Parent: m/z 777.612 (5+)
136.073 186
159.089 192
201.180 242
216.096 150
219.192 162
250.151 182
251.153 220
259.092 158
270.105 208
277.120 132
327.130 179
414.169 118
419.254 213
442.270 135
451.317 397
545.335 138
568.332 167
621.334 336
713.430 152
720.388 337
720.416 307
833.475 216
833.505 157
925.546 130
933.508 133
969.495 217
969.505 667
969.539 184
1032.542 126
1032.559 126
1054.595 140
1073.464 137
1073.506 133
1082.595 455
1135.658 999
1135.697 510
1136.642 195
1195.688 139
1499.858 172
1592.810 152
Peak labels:
m/z 545.335: y5
m/z 1135.658: y11
m/z 568.332: y11(2+)
m/z 442.270: b1 +[iTRAQ8plex]-H
m/z 969.505: b7
m/z 1082.595: b8 +I
m/z 1195.688: b9 +L
m/z 1592.810: b14
m/z 1054.595: a8
m/z 327.130: int(GPDG)
Call: [iTRAQ8plex]-HAGDLGNILAGPDGVAEISITDSQIPLSGVHSILGR
Reliability: about even
Other contenders: none
Measured neutral mass: 3883.024 Da

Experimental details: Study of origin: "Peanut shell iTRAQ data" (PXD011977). The sample comes from Arachis hypogaea. Conditions of this sample: run type: fraction series; material: shell; extract: high-pH reversed-phase peptide fraction; itraq channels: mixed treatment conditions. Proteins were cut into peptides with trypsin. The mass spectrometer used for acquisition was TripleTOF 5600.